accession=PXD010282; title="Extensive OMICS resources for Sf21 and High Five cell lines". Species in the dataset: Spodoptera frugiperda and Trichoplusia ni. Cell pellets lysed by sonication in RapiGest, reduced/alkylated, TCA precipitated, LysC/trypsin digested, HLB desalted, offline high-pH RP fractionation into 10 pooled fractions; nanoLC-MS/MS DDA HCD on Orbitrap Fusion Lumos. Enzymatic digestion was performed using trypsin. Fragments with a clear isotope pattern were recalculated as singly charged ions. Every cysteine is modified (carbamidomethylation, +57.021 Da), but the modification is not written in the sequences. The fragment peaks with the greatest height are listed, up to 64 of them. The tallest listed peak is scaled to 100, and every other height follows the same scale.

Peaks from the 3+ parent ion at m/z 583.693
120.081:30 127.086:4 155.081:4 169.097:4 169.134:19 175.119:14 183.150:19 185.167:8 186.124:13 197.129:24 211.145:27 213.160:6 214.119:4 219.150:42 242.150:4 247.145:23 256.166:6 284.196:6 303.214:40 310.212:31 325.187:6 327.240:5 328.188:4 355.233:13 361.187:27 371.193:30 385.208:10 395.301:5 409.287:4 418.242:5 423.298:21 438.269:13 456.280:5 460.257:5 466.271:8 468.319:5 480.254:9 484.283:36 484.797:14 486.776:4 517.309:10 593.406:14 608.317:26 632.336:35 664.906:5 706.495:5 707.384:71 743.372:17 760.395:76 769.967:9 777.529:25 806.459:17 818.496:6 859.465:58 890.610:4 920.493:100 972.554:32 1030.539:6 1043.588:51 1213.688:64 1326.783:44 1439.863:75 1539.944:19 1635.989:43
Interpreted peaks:
* 175.119 = y1
* 303.214 = y2
* 418.242 = y3
* 517.309 = y4
* 632.336 = y5
* 760.395 = y6
* 859.465 = y7
* 972.554 = y8
* 486.776 = y8(2+)
* 1043.588 = y9
* 1213.688 = y11
* 1326.783 = y12
* 1439.863 = y13
* 769.967 = y14(2+)
* 1635.989 = y15
* 818.496 = y15(2+)
* 211.145 = b2
* 310.212 = b3
* 423.298 = b4
* 593.406 = b6
* 706.495 = b7
* 777.529 = b8
* 890.610 = b9
* 743.372 = y6-NH3
* 183.150 = a2
* 395.301 = a4
* 169.134 = internal-PV-CO
* 185.167 = internal-VL-CO
* 197.129 = internal-PV
* 213.160 = internal-VL
* 242.150 = internal-GLA
* 284.196 = internal-LLG
* 355.233 = internal-LGLA
Best match: LPVLLGLALVQDVDKR
Estimated confidence: 99%
Mods: none; Elemental formula: C80H141N21O22; Calculated mass: 1748.0560 Da; Share of listed intensity explained: 59%; Bond coverage: 15 of 15; From protein: Farnesyl pyrophosphate synthase (LOC113504364, A0A7E5WP20); Species: Trichoplusia ni; Observed mass: 1748.057 Da; Order not fixed by the main ion series: none